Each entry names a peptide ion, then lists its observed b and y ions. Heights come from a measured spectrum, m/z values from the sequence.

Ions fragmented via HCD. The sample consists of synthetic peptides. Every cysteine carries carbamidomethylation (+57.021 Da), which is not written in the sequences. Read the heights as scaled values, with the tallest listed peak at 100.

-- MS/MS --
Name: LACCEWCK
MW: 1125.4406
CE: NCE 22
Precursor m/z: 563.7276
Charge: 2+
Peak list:
{147.113, 12} [y1]
{185.128, 32} [b2]
{307.143, 12} [y2]
{345.159, 18} [b3]
{471.667, 100} [y6(2+)]
{493.223, 10} [y3]
{505.190, 2} [b4]
{507.186, 18} [y7(2+)]
{622.265, 9} [y4]
{634.232, 4} [b5]
{782.296, 31} [y5]
{820.312, 5} [b6]
{942.327, 75} [y6]
{980.342, 7} [b7]
{1013.364, 27} [y7]

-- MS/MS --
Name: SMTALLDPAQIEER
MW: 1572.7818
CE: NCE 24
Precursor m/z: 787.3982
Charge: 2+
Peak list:
{175.119, 2} [y1]
{219.080, 8} [b2]
{304.162, 4} [y2]
{320.127, 10} [b3]
{391.165, 21} [b4]
{421.722, 2} [y7(2+)]
{433.204, 7} [y3]
{479.235, 1} [y8(2+)]
{504.249, 28} [b5]
{535.777, 1} [y9(2+)]
{546.288, 6} [y4]
{592.320, 3} [y10(2+)]
{617.333, 12} [b6]
{627.838, 2} [y11(2+)]
{674.347, 3} [y5]
{678.362, 4} [y12(2+)]
{732.360, 10} [b7]
{743.882, 1} [y13(2+)]
{745.384, 2} [y6]
{842.437, 100} [y7]
{900.450, 1} [b9]
{957.464, 83} [y8]
{1028.508, 2} [b10]
{1070.548, 64} [y9]
{1141.592, 2} [b11]
{1183.632, 21} [y10]
{1254.669, 8} [y11]
{1270.635, 1} [b12]
{1355.717, 4} [y12]

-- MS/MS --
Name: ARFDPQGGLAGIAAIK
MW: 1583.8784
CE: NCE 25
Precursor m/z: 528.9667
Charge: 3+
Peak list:
{147.113, 5} [y1]
{245.624, 2} [b4(2+)]
{258.181, 1} [y5(2+)]
{260.197, 5} [y2]
{294.150, 9} [b5(2+)]
{322.211, 12} [y7(2+)]
{331.234, 5} [y3]
{358.180, 22} [b6(2+)]
{375.214, 1} [b3]
{378.753, 8} [y8(2+)]
{386.690, 18} [b7(2+)]
{402.271, 13} [y4]
{407.263, 2} [y9(2+)]
{415.201, 48} [b8(2+)]
{435.774, 3} [y10(2+)]
{471.743, 36} [b9(2+)]
{490.241, 42} [b4]
{499.803, 1} [y11(2+)]
{507.262, 16} [b10(2+)]
{515.355, 9} [y5]
{535.773, 4} [b11(2+)]
{548.330, 14} [y12(2+)]
{572.377, 95} [y6]
{587.294, 7} [b5]
{592.315, 2} [b12(2+)]
{627.833, 3} [b13(2+)]
{643.414, 100} [y7]
{663.352, 2} [b14(2+)]
{715.352, 19} [b6]
{756.498, 12} [y8]
{772.374, 9} [b7]
{813.519, 13} [y9]
{829.395, 56} [b8]
{870.541, 42} [y10]
{942.479, 12} [b9]
{998.599, 1} [y11]
{1013.516, 1} [b10]
{1070.538, 2} [b11]
{1325.696, 1} [b14]

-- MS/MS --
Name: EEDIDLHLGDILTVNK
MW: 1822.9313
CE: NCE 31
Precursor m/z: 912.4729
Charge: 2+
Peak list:
{147.113, 22} [y1]
{261.156, 100} [y2]
{360.224, 32} [y3]
{374.119, 15} [b3]
{461.272, 32} [y4]
{555.319, 14} [y10(2+)]
{574.356, 15} [y5]
{602.230, 18} [b5]
{669.375, 13} [y12(2+)]
{715.314, 22} [b6]
{725.917, 21} [y13(2+)]
{852.373, 54} [b7]
{859.488, 44} [y8]
{965.457, 33} [b8]
{972.572, 31} [y9]
{1109.631, 41} [y10]
{1137.506, 30} [b10]
{1222.715, 21} [y11]
{1250.590, 37} [b11]
{1337.742, 18} [y12]
{1363.674, 33} [b12]
{1464.722, 16} [b13]

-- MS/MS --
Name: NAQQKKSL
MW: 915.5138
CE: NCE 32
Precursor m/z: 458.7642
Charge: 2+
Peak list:
{132.102, 100} [y1]
{186.087, 41} [b2]
{219.134, 59} [y2]
{314.146, 29} [b3]
{347.229, 43} [y3]
{349.701, 14} [b6(2+)]
{366.224, 18} [y6(2+)]
{393.217, 19} [b7(2+)]
{401.743, 68} [y7(2+)]
{475.324, 26} [y4]
{603.382, 23} [y5]
{698.394, 18} [b6]
{731.441, 28} [y6]
{802.478, 26} [y7]

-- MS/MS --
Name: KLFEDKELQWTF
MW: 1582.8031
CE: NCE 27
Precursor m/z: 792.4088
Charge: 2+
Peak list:
{166.086, 14} [y1]
{242.186, 24} [b2]
{267.134, 56} [y2]
{389.255, 16} [b3]
{453.213, 31} [y3]
{502.277, 4} [b8(2+)]
{518.297, 15} [b4]
{566.306, 10} [b9(2+)]
{581.272, 9} [y4]
{633.324, 28} [b5]
{659.346, 65} [b10(2+)]
{709.869, 97} [b11(2+)]
{761.419, 15} [b6]
{890.462, 27} [b7]
{951.493, 9} [y7]
{1003.546, 41} [b8]
{1066.520, 14} [y8]
{1131.604, 100} [b9]
{1195.563, 15} [y9]
{1317.684, 35} [b10]
{1342.631, 46} [y10]
{1455.715, 17} [y11]

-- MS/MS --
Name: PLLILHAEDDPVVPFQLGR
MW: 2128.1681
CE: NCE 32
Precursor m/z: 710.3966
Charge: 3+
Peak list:
{175.119, 2} [y1]
{211.144, 11} [b2]
{232.140, 2} [y2]
{310.679, 1} [y5(2+)]
{324.228, 6} [b3]
{344.231, 1} [b6(2+)]
{345.224, 3} [y3]
{359.206, 30} [y6(2+)]
{379.750, 1} [b7(2+)]
{408.740, 5} [y7(2+)]
{437.312, 3} [b4]
{444.271, 1} [b8(2+)]
{458.274, 1} [y8(2+)]
{473.283, 9} [y4]
{501.785, 1} [b9(2+)]
{506.801, 1} [y9(2+)]
{550.396, 2} [b5]
{559.298, 26} [b10(2+)]
{564.314, 1} [y10(2+)]
{607.824, 21} [b11(2+)]
{620.352, 10} [y5]
{657.359, 2} [b12(2+)]
{687.455, 4} [b6]
{717.404, 100} [y6]
{758.492, 3} [b7]
{790.397, 1} [y14(2+)]
{816.473, 17} [y7]
{846.939, 1} [y15(2+)]
{887.535, 1} [b8]
{903.481, 1} [y16(2+)]
{915.541, 2} [y8]
{960.023, 1} [y17(2+)]
{1002.562, 2} [b9]
{1012.594, 5} [y9]
{1016.565, 1} [y18(2+)]
{1117.589, 19} [b10]
{1127.621, 1} [y10]
{1214.642, 2} [b11]
{1242.648, 1} [y11]
{1313.710, 7} [b12]
{1371.690, 1} [y12]
{1412.778, 2} [b13]
{1442.727, 1} [y13]
{1579.786, 1} [y14]

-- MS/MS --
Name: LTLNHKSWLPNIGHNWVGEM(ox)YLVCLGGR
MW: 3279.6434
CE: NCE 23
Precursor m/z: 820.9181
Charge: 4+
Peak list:
{175.119, 13} [y1]
{215.139, 11} [b2]
{232.140, 4} [y2]
{281.642, 5} [y5(2+)]
{289.162, 20} [y3]
{331.176, 5} [y6(2+)]
{387.718, 5} [y7(2+)]
{402.246, 24} [y4]
{542.768, 11} [y9(2+)]
{547.311, 28} [b9(2+)]
{562.277, 78} [y5]
{635.800, 5} [y11(2+)]
{638.004, 6} [b16(3+)]
{661.345, 100} [y6]
{671.027, 5} [b17(3+)]
{733.048, 14} [b19(3+)]
{774.429, 38} [y7]
{782.060, 50} [b20(3+)]
{836.414, 17} [b21(3+)]
{863.463, 7} [b15(2+)]
{874.109, 8} [b22(3+)]
{907.132, 9} [b23(3+)]
{937.492, 32} [y8]
{1006.037, 33} [b17(2+)]
{1034.547, 11} [b18(2+)]
{1084.528, 7} [y9]
{1093.615, 14} [b9]
{1094.525, 16} [y19(2+)]
{1099.069, 27} [b19(2+)]
{1172.586, 34} [b20(2+)]
{1254.118, 18} [b21(2+)]
{1270.592, 7} [y11]
{1310.660, 8} [b22(2+)]